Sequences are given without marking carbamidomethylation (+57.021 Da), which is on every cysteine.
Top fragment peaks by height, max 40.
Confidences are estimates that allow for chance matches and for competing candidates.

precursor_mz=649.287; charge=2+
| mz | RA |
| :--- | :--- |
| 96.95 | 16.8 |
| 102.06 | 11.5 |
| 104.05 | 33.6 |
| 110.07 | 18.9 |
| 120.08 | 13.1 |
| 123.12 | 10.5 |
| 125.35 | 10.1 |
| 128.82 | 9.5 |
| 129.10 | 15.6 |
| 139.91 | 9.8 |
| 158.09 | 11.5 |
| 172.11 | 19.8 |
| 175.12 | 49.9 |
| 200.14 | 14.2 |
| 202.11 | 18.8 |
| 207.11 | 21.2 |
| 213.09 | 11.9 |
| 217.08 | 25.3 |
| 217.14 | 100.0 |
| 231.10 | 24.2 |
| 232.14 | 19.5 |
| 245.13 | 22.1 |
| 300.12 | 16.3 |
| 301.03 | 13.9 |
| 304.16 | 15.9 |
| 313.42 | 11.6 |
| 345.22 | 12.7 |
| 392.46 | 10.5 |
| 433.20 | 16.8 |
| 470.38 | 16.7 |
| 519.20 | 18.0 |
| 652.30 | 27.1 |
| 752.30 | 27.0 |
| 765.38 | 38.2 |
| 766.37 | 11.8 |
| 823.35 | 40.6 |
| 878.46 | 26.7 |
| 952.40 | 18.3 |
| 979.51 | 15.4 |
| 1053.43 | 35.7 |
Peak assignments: 102.06 imm(E) | 104.05 imm(M) | 120.08 imm(F) | 158.09 y1-NH3 | 175.12 y1 | 217.14 a2 | 245.13 b2 | 304.16 y2 | 433.20 y3 | 823.35 y7 | 952.40 y8
Match: MITEAGFDEER
Posterior probability: 0.99
Competing matches: -
Chemical formula: C54H84N14O21S
Backbone bonds with an ion: 6 of 10
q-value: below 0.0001
Organism: Nitrospira moscoviensis
Precursor neutral mass: 1296.559 Da

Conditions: The specimen is from Nitrospira moscoviensis. Recorded for this sample: run type: fraction series; strain: M-1; genome: NZ_CP011801.1; material: cells; medium: NOB mineral salts medium with nitrite; setting: membrane bioreactor, steady state; extract: soluble protein fraction, high pH reversed-phase fractionated; fraction: high pH fraction 8. The digest was prepared with trypsin. Instrument: Q Exactive.